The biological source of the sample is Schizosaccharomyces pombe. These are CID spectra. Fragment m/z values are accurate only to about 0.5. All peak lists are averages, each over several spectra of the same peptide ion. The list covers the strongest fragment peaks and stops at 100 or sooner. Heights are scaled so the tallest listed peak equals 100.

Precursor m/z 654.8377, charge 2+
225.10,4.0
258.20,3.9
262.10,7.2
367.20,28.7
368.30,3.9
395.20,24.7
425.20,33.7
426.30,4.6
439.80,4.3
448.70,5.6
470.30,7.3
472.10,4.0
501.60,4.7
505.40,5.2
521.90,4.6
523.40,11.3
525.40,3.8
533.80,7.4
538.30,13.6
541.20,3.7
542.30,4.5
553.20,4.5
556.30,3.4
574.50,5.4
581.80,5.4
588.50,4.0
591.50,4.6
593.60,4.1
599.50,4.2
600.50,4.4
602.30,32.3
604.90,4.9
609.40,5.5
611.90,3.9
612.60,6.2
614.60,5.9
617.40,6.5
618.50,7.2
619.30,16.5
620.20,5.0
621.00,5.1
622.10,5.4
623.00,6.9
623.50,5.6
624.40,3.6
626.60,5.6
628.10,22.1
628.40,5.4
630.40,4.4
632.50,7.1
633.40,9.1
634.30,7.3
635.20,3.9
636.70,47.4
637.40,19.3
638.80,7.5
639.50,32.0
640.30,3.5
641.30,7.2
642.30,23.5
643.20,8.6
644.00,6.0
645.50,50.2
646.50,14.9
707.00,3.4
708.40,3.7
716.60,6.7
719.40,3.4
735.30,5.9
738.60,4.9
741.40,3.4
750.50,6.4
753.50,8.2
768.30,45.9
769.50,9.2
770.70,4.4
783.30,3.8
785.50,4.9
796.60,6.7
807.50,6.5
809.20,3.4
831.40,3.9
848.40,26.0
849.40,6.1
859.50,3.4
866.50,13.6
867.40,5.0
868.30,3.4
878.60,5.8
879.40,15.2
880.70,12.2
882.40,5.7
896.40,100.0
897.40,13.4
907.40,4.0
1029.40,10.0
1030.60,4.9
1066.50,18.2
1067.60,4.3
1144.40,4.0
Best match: ELGIQETIYDK
Probability: 0.99
Modified residues: none
Elemental formula: C58H93N13O21
Theoretical neutral mass: 1307.6609 Da
Matched intensity: 42%
Backbone bonds with an ion: 7 of 10
Protein: Mitochondrial carrier protein rim2 (rim2, Q9P6L7)
Position in protein: 244-254
Ion assignments:
y2	262.10
y3	425.20
y4	538.30
y5	639.50
y6	768.30
y7	896.40
y9	1066.50
b5	541.20
y7-NH3	879.40
b2-H2O	225.10
b4-H2O	395.20
b5-H2O	523.40
b7-H2O	753.50
b8-H2O	866.50
a6	642.30
parent-H2O²⁺	645.50
y3 M+1	426.30
y7 M+1	897.40
y9 M+1	1067.60